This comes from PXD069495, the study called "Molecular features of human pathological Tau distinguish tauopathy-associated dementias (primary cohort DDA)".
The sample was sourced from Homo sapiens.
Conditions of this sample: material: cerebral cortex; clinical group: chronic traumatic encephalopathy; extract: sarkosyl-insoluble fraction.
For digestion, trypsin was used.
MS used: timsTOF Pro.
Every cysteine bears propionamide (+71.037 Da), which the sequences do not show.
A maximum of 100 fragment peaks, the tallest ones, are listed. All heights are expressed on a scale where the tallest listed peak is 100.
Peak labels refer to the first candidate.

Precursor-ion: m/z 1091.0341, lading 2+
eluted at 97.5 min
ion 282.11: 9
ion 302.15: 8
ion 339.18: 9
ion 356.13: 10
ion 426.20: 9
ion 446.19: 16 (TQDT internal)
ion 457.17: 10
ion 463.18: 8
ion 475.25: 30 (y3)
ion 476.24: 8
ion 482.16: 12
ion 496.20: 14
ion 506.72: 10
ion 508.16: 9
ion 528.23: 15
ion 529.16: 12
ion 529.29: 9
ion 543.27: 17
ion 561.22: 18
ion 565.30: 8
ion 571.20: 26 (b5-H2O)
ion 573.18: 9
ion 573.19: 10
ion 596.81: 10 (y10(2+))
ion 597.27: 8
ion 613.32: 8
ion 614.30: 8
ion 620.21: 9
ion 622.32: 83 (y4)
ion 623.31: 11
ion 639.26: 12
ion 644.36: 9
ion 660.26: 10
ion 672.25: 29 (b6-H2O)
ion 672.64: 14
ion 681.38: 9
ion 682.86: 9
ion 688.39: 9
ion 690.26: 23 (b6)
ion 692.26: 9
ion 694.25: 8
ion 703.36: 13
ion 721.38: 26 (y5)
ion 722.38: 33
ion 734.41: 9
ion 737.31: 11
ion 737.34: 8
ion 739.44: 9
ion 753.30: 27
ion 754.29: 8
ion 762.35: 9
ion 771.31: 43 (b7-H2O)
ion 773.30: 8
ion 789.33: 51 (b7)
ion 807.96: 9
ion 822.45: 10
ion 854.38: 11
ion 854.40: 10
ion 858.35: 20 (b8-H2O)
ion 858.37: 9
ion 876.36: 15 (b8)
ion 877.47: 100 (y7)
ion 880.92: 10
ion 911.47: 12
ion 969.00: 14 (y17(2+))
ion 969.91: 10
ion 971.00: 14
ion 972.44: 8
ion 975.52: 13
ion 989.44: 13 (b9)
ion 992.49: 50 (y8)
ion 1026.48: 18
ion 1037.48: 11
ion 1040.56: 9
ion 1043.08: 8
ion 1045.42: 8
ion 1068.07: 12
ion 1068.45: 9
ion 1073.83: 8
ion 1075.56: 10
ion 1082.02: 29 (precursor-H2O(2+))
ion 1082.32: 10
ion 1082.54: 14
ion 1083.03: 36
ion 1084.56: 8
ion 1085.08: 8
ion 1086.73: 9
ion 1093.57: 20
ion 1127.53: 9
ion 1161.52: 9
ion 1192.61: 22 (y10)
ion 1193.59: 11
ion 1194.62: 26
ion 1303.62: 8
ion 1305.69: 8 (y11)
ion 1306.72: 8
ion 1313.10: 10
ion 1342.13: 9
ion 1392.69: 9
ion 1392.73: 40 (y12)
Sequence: EDTQDTVSLTVDGVVFHYR (0.99)
PTMs: none | Theoretical neutral mass: 2180.0386 Da | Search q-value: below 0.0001 | Protein match: Versican core protein (VCAN, P13611) | Protein positions: 137-155 | Taxon: Homo sapiens | Neutral mass: 2180.054 Da | Stretches of unproven order: E1-D2, T3-T6, T10-V11, G13-V14, H17-R19